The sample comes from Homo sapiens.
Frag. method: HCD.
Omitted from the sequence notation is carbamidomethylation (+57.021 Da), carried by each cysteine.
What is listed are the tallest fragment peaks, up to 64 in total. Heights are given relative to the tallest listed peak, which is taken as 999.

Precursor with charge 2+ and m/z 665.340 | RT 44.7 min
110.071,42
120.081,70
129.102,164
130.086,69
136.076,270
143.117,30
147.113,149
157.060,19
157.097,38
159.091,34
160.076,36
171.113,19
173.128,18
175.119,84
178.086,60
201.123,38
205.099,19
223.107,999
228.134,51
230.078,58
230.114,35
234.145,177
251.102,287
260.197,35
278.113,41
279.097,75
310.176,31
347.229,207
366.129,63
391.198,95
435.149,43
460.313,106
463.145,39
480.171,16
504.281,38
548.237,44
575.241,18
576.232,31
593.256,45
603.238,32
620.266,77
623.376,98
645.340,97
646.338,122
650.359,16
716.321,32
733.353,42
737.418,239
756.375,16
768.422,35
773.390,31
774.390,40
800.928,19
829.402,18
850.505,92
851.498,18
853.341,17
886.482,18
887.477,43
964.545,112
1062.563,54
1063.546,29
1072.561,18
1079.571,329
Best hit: SYDNLNYILSK
Assignment confidence: 99%
Modified residues: none
Calculated mass: 1328.6612 Da
Backbone bonds with an ion: 9 of 10
From protein: 3 beta-hydroxysteroid dehydrogenase/Delta 5-->4-isomerase type 2 (HSD3B2, P26439)
Location: 263-273
Protein's organism: Homo sapiens
Measured neutral mass: 1328.665 Da
Residues the ladder does not order: S1-Y2
Identified fragments: 147.113 -> y1; 234.145 -> y2; 347.229 -> y3; 460.313 -> y4; 623.376 -> y5; 737.418 -> y6; 850.505 -> y7; 964.545 -> y8; 1079.571 -> y9; 251.102 -> b2; 366.129 -> b3; 480.171 -> b4; 593.256 -> b5; 129.102 -> y1-H2O; 130.086 -> y1-NH3; 463.145 -> b4-NH3; 575.241 -> b5-H2O; 576.232 -> b5-NH3; 853.341 -> b7-NH3; 223.107 -> a2; 173.128 -> internal LS-CO; 201.123 -> internal LS; 228.134 -> internal NL; 230.078 -> internal DN; 278.113 -> internal NY; 279.097 -> internal YD; 391.198 -> internal LNY; 504.281 -> internal LNYI; 136.076 -> immonium Y